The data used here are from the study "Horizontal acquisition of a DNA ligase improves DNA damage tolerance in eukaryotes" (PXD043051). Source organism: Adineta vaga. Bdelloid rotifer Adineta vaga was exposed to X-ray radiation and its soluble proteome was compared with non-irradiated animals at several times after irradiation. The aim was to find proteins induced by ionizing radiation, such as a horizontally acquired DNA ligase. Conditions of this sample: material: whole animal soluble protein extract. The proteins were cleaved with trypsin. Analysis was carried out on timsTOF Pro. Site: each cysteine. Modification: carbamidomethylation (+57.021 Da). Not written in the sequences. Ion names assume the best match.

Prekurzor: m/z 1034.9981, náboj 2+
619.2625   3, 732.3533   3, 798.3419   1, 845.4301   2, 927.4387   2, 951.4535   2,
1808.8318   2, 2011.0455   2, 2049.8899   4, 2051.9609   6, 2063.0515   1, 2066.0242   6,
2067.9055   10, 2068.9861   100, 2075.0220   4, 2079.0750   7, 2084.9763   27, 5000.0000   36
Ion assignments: 619.2625: y6, 732.3533: y7 +L, 845.4301: y8 +I, 798.3419: b6, 2068.9861: precursor
Ranked matches:
  CLWSHNGQQIILGDDQGK: 60%